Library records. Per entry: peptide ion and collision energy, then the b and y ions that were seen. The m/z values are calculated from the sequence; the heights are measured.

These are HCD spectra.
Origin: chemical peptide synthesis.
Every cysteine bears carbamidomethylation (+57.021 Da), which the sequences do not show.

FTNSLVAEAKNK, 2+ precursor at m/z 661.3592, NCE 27
147.113 120 (y1); 249.123 271 (b2); 261.156 158 (y2)
363.166 79 (b3); 389.251 97 (y3); 450.198 163 (b4)
460.288 242 (y4); 537.301 425 (y10^2); 563.282 113 (b5)
587.825 319 (y11^2); 589.330 218 (y5); 660.367 762 (y6)
662.351 70 (b6); 759.436 999 (y7); 862.430 23 (b8)
872.520 300 (y8); 959.552 326 (y9); 1073.595 434 (y10)
1174.643 67 (y11); 1175.605 77 (b11)

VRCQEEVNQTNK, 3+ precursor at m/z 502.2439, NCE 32
147.113 374 (y1); 261.156 236 (y2); 337.158 247 (b5^2)
362.203 382 (y3); 544.266 206 (b4); 604.305 964 (y5)
673.309 589 (b5); 703.373 457 (y6); 802.351 999 (b6)
832.416 218 (y7)

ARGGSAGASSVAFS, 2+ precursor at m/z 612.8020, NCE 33
106.050 28 (y1); 228.146 13 (b2); 253.118 536 (y2)
279.143 19 (b7^2); 314.662 219 (b8^2); 324.155 35 (y3)
342.188 8 (b4); 358.178 72 (b9^2); 401.694 90 (b10^2)
423.224 12 (y4); 429.220 19 (b5); 451.228 104 (b11^2)
486.746 48 (b12^2); 500.258 39 (b6); 510.256 40 (y5)
557.279 86 (b7); 577.283 8 (y13^2); 628.316 182 (b8)
715.348 94 (b9); 802.380 443 (b10); 901.449 386 (b11)
972.486 999 (b12); 1119.554 13 (b13)

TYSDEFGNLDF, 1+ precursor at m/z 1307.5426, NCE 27
265.118 207 (b2); 281.113 63 (y2); 352.150 39 (b3)
394.197 56 (y3); 467.177 254 (b4); 565.262 77 (y5)
596.220 468 (b5); 712.330 426 (y6); 743.288 312 (b6)
800.310 213 (b7); 914.353 316 (b8); 1027.437 999 (b9)
1043.432 55 (y9); 1142.464 197 (b10)